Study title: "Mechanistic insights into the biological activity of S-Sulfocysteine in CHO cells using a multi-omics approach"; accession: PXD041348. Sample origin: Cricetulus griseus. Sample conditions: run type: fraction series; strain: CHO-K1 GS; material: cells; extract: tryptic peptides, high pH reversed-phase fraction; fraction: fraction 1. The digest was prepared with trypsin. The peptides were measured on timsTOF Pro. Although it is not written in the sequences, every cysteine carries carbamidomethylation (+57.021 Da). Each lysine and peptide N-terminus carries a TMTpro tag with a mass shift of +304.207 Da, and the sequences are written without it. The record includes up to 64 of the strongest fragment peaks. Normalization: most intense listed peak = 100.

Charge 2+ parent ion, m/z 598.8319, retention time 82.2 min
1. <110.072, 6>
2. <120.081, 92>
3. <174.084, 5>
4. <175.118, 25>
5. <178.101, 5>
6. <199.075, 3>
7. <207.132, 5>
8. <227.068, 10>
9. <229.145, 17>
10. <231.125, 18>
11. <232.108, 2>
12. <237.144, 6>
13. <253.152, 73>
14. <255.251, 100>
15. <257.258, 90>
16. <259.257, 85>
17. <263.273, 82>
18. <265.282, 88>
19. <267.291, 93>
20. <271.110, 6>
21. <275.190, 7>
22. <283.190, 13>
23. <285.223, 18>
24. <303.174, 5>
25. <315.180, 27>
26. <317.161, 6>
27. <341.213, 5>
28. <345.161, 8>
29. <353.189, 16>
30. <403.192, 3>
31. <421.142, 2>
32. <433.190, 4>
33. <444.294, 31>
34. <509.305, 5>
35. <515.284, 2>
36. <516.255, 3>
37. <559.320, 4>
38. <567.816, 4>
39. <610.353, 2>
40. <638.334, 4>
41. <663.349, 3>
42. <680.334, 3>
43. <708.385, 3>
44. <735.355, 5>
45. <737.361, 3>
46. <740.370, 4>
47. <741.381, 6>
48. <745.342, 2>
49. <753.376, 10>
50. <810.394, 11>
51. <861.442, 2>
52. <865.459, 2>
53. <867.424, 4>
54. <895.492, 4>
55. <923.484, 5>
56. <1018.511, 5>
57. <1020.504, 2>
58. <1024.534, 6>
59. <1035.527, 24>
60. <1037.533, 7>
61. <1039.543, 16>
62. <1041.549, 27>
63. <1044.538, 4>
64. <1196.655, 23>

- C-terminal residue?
  The residue is arginine (R).

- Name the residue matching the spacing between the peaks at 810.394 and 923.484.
  Here the gap is 113.090, a match for leucine or isoleucine (L/I) with its residue mass of 113.084.

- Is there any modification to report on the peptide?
  No reportable modification.

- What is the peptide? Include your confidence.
  GFEDGIVR, probability 0.99

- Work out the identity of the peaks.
  120.081 imm. F, 175.118 y1, 444.294 y4, 509.305 b2, 559.320 y5, 610.353 a3, 753.376 b4, 810.394 b5, 895.492 a6, 923.484 b6, 1196.655 precursor

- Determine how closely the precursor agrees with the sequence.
  The theoretical value, m/z 598.8334, yields a relative error of -2.4 ppm.

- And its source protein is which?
  NFU1 iron-sulfur cluster scaffold homolog, mitochondrial (I79_015748, G3HXM0), residues 171 to 178 (other genes whose proteins hold it: 2).

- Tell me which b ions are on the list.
  b2, b4, b5 and b6.

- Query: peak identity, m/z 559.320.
  m/z 559.320, ion y5, the last 5 residues (DGIVR), charge 1+.